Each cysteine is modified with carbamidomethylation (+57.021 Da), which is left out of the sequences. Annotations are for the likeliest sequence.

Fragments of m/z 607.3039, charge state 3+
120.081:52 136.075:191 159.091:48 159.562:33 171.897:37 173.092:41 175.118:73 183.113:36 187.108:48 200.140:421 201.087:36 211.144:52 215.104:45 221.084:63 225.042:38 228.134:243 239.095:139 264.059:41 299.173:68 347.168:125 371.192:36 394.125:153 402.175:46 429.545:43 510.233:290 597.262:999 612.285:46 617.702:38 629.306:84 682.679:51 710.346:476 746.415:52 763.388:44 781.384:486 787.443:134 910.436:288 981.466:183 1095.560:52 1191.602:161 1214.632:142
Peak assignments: 136.075 (imm. Y), 159.091 (imm. W), 173.092 (int(AE-CO)), 175.118 (y1), 200.140 (a2), 201.087 (int(AE)), 211.144 (int(PL)), 228.134 (b2), 299.173 (b3), 347.168 (y3), 402.175 (int(AGWS)), 510.233 (y4), 597.262 (y5), 612.285 (b6-NH3), 629.306 (b6), 710.346 (y6), 781.384 (y7), 910.436 (y8), 981.466 (y9), 1191.602 (y11)
Best match: NLAGWSPLAEAISYGDR
How sure: secure
Chemical formula: C81H122N22O26 | Intensity explained: 77% | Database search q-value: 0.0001 | Precursor neutral mass: 1818.890 Da

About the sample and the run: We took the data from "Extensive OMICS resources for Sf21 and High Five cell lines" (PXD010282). The study covers Spodoptera frugiperda and Trichoplusia ni. Sample details: strain: High Five; material: cells; extract: tryptic peptides, high pH reversed-phase prefractionated; method: MaxQuant Andromeda peak list, HCD FTMS. Digestion of the proteins employed trypsin. Note that fragments of known charge are reported as if singly charged.